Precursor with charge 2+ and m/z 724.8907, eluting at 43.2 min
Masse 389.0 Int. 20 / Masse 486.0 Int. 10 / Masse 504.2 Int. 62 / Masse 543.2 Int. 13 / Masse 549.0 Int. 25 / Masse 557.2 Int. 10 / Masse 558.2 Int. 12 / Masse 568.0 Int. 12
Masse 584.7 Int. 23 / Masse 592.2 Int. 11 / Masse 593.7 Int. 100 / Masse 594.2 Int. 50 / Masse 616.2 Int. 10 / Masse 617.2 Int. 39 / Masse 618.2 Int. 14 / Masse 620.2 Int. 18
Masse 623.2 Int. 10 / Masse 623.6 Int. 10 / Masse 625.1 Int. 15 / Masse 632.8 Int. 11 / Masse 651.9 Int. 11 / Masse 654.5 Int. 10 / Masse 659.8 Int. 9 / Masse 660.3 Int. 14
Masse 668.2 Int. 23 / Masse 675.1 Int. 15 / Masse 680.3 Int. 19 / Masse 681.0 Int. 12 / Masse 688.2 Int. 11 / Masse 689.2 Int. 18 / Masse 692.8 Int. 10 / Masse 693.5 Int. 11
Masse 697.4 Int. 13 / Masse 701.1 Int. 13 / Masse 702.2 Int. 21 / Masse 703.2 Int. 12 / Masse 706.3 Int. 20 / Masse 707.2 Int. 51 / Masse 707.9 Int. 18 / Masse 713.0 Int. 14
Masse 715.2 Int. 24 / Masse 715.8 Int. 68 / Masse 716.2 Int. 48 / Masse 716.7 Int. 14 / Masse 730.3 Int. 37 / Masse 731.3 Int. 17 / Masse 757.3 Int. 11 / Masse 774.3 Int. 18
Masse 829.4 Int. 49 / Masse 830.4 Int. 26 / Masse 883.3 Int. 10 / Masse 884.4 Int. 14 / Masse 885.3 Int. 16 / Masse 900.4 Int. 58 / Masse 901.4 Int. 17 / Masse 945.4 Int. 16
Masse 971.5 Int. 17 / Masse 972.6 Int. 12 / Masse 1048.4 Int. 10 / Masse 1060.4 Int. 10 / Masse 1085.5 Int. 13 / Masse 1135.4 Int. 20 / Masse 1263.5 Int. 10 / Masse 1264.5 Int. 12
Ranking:
1. FDTNAAVLIDNKK (very high, 99%)
Modified residues: none | Molecular formula: C64H105N17O21 | Precursor mass error: -0.2 ppm | Share of listed intensity explained: 51% | Backbone bonds with an ion: 9 of 12 | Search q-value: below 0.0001
Fragment matches:
ion	m/z
y3 +NKK	389.0
y4 +D	504.2
y5 +I	617.2
y6 +L	730.3
y7 +V	829.4
y8 +A	900.4
y9 +A	971.5
y10 +N	1085.5
y10²⁺	543.2
y11²⁺ +T	593.7
b5	549.0
b6 +A	620.2
b9 +VLI	945.4
b10 +D	1060.4
y8-NH3	883.3
b7-H2O	701.1
b7-NH3	702.2
p-H2O²⁺	715.8
y5 M+1	618.2
b7-NH3 M+1	703.2
y6 M+1	731.3
y7 M+1	830.4
y8 M+1	901.4
y9 M+1	972.6

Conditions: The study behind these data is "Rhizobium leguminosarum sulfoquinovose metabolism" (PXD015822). The sample was prepared from Rhizobium cf. leguminosarum. Sample conditions: material: whole cell lysate; treatment: sulfoquinovose. Proteins were digested with trypsin. MS2 spectra: CID, acquired on LTQ Orbitrap Elite. Fragment m/z values are accurate only to about 0.5.